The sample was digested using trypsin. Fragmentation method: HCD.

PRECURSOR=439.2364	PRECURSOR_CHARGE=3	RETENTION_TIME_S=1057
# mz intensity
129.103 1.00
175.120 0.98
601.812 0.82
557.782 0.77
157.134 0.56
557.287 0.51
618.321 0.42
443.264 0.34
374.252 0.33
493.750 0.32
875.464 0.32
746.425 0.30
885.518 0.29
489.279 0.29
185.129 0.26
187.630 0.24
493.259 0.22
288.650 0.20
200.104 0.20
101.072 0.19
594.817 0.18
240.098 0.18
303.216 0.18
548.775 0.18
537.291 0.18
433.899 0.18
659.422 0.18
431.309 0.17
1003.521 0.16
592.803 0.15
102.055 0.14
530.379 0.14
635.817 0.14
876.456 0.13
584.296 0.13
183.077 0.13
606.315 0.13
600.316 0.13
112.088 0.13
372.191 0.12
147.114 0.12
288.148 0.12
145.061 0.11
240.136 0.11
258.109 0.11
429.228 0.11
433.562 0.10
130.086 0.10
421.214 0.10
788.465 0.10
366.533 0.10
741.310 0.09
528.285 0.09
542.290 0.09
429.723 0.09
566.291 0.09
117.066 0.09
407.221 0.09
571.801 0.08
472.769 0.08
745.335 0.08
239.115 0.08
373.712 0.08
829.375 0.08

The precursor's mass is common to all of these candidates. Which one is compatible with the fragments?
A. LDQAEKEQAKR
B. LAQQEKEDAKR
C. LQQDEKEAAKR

The answer is B. Matched b and y ions: 5 for A, 13 for B and 5 for C.

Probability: 99%
Fragment annotation:
175.120,y1
601.812,y10^2
557.782,y9-NH3^2
157.134,a2
557.287,y9-H2O^2
618.321,y5
374.252,y3
493.750,y8-NH3^2
875.464,y7
746.425,y6
489.279,y4
185.129,b2
187.630,y3^2
493.259,y8-H2O^2
200.104,internal AQ
101.072,imm. Q
240.098,internal QE-H2O
303.216,y2
1003.521,y8
592.803,y10-H2O^2
102.055,imm. E
600.316,y5-H2O
112.088,imm. R-NH3
258.109,internal QE
429.228,y7-H2O^2
433.562,precursor-NH3^3
429.723,y7-NH3^2
566.291,y9^2
373.712,y6^2